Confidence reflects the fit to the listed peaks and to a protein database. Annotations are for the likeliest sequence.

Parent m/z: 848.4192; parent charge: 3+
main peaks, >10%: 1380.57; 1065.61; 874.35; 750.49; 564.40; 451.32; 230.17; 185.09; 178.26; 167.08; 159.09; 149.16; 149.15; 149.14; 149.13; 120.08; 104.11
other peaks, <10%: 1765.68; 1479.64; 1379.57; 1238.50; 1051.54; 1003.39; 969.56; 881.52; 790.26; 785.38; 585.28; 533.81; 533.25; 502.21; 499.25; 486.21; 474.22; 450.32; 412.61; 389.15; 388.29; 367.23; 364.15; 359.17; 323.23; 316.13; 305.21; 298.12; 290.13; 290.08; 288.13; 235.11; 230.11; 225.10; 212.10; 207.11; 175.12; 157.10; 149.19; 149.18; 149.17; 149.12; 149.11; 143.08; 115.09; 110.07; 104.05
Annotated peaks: M immonium (104.05), H immonium (110.07), a2 (115.09), F immonium (120.08), b2 (143.08), PS-CO internal (157.10), W immonium (159.09), PS-H2O internal (167.08), PS internal (185.09), SF-CO internal (207.11), b3-H2O (212.10), SH internal (225.10), b3 (230.11), SF internal (235.11), EC[Carbamidomethyl] internal (290.08), PSM-H2O internal (298.12), whole tag (305.21), PSM internal (316.13), b4-H2O (359.17), SFE internal (364.15), y3-NH3(2+) (367.23), C[Carbamidomethyl]EV internal (389.15), y1 (451.32), SHFN internal (486.21), PSMW internal (502.21), y2 (564.40), y3 (750.49), y4 (881.52), y6 (1065.61), b12 (1379.57), b12 13C (1380.57)
First choice: AASFEC[Carbamidomethyl]EVSHFNVPSMWLK[TMTpro], probability 90%
Mods: carbamidomethylation on C6 and a TMTpro tag on K19; Share of listed intensity explained: 60%; Bonds covered: 8 of 18; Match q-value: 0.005; Protein's organism: Mus musculus; Precursor neutral mass: 2542.236 Da; Order not fixed by the main ion series: F4-N12, P14-S15

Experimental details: The biological material was derived from Mus musculus. The sample was digested using trypsin. For these measurements the instrument was Orbitrap Fusion Lumos and fragmentation was done by HCD.